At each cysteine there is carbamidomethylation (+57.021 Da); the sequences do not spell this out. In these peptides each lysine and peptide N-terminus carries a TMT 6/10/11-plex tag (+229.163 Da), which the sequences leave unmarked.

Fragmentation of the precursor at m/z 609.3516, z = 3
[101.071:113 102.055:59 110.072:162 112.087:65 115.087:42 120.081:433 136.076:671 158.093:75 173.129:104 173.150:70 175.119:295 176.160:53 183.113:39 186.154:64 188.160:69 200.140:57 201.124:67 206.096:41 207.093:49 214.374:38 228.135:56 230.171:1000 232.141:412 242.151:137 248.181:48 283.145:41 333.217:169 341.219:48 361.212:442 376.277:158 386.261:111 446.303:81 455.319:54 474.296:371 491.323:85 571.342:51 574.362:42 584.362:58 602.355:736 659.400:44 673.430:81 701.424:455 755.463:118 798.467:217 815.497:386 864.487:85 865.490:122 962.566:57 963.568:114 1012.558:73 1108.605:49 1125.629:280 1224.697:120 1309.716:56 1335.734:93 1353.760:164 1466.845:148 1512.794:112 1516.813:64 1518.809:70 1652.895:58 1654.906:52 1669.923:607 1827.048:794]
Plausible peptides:
#1 MIQVYFPKEGR (99%)
Elemental formula: C79[13C]8H138N18[15N]2O20S | Error: +0.2 ppm | Explained intensity: 65% | Bonds covered: 9 of 10 | Protein match: Small ribosomal subunit protein mS22 (MRPS22, P82650) | Protein's organism: Homo sapiens
Marked peaks:
[101.071:113[imm Q] 102.055:59[imm E] 110.072:162[?] 112.087:65[imm R-NH3] 115.087:42[?] 120.081:433[imm F] 136.076:671[imm Y] 158.093:75[y1-NH3] 173.129:104[?] 173.150:70[?] 175.119:295[y1] 176.160:53[?] 183.113:39[?] 186.154:64[?] 188.160:69[?] 200.140:57[int QV-CO] 201.124:67[?] 206.096:41[?] 207.093:49[?] 214.374:38[?] 228.135:56[int QV] 230.171:1000[intact tag] 232.141:412[y2] 242.151:137[int IQ] 248.181:48[?] 283.145:41[?] 333.217:169[a1] 341.219:48[int IQV] 361.212:442[b1] 376.277:158[?] 386.261:111[?] 446.303:81[a2] 455.319:54[int PK] 474.296:371[b2] 491.323:85[?] 571.342:51[?] 574.362:42[a3] 584.362:58[int PKE] 602.355:736[b3] 659.400:44[?] 673.430:81[a4] 701.424:455[b4] 755.463:118[?] 798.467:217[y5-NH3] 815.497:386[y5] 864.487:85[b5] 865.490:122[?] 962.566:57[y6] 963.568:114[?] 1012.558:73[?] 1108.605:49[b7] 1125.629:280[y7] 1224.697:120[y8] 1309.716:56[?] 1335.734:93[y9-NH3] 1353.760:164[?] 1466.845:148[?] 1512.794:112[?] 1516.813:64[?] 1518.809:70[?] 1652.895:58[?] 1654.906:52[?] 1669.923:607[?] 1827.048:794[?]]

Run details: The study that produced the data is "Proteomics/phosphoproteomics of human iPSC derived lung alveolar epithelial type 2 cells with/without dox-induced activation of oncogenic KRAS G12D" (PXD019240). The sample analysed here came from Homo sapiens. Recorded for this sample: strain: iPSC line with NKX2-1 GFP and SFTPC tdTomato reporters; material: iPSC-derived alveolar epithelial type 2 cells; genotype: doxycycline-inducible KRAS G12D in AAVS1; extract: whole proteome; tmt mix: doxycycline vs vehicle. Proteins were subjected to digestion with trypsin. Mass spectrometer used: Q Exactive HF-X. These are deconvoluted peaks, so an ion of higher charge, the precursor included, can appear at its 1+ m/z.